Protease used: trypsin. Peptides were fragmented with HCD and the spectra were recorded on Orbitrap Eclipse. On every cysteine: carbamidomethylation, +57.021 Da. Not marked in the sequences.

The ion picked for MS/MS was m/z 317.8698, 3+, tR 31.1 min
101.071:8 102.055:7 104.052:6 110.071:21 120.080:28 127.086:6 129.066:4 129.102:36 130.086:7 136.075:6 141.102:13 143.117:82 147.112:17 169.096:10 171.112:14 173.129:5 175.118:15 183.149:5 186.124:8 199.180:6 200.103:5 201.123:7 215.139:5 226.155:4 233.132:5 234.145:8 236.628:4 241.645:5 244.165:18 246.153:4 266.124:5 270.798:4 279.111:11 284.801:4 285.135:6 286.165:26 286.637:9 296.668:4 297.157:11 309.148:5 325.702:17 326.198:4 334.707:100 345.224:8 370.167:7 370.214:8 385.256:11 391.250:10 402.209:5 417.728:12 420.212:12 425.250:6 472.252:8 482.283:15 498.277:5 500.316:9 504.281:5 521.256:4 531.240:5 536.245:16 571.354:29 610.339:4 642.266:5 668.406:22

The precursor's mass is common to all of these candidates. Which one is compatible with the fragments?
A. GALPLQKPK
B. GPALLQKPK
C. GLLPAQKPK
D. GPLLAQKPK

Which one? C, GLLPAQKPK. Matched b and y fragment ions: 4 for A, 3 for B, 8 for C and 4 for D.

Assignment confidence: almost certain, 99%
Annotated peaks: y6++ 334.707, a2+ 143.117, y1-H2O+ 129.102, y5+ 571.354, y6+ 668.406, y2+ 244.165, y1+ 147.112, b2+ 171.112, internal PAQ 297.157, y7++ 391.250, y4+ 500.316, immonium Q 101.071, y1-NH3+ 130.086, internal PAQK 425.250, y2-H2O+ 226.155